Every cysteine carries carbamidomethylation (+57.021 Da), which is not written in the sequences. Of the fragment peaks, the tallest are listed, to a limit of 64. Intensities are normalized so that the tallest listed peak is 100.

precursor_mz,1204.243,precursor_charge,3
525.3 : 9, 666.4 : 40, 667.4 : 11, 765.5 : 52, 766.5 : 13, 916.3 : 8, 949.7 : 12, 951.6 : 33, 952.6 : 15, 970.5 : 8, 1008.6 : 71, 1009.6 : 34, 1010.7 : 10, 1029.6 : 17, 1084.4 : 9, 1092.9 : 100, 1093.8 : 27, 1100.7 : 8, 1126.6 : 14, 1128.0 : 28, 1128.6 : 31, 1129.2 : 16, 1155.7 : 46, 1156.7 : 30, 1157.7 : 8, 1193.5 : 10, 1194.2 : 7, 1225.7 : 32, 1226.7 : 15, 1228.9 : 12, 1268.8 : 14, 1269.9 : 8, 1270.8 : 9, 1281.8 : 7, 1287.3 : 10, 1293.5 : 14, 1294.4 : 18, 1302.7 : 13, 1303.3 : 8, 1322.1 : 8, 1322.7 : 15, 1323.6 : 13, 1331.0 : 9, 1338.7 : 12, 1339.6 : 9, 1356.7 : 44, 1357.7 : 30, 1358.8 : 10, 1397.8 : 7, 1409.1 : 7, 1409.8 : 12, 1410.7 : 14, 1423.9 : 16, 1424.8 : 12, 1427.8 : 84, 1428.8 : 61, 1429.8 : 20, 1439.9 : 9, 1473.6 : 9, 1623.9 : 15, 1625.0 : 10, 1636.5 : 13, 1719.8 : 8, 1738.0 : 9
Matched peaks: y5 = 666.4 | y6 +V = 765.5 | y7 +W = 951.6 | y8 +G = 1008.6 | y9 +F = 1155.7 | y10 +L = 1268.8 | y11 +E = 1397.8 | y13 +PE = 1623.9 | y14 +N = 1738.0 | y18++ = 1092.9 | b10 = 1126.6 | b11 +V = 1225.7 | b12 +M = 1356.7 | b13 +A = 1427.8 | b22++ = 1228.9 | b24++ +FG = 1331.0 | b25++ +W = 1423.9 | b26++ +V = 1473.6 | y14-H2O = 1719.8 | y28-H2O++ = 1636.5 | b12-H2O = 1338.7 | b13-NH3 = 1410.7 | y5 isotope = 667.4 | y6 isotope = 766.5 | y7 isotope = 952.6 | y8 isotope = 1009.6 | y9 isotope = 1156.7 | b11 isotope = 1226.7 | y10 isotope = 1269.9 | b12 isotope = 1357.7 | b13 isotope = 1428.8 | y13 isotope = 1625.0
Top hit: HLAWSW(ox)GSNAVMAPSFDNPEELFGWVNTYLR - outside chance or HLAW(ox)SWGSNAVMAPSFDNPEELFGWVNTYLR - outside chance or HLAWSWGSNAVM(ox)APSFDNPEELFGWVNTYLR - outside chance or H(ox)LAWSWGSNAVMAPSFDNPEELFGWVNTYLR - outside chance
Localization is not certain.
Observed mass: 3609.707 Da

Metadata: Species of origin: Cutibacterium granulosum DSM 20700. The protein sample was treated with trypsin for digestion. Instrument: Orbitrap Fusion Lumos (fragmentation by CID). Fragment tolerance: 0.5 m/z.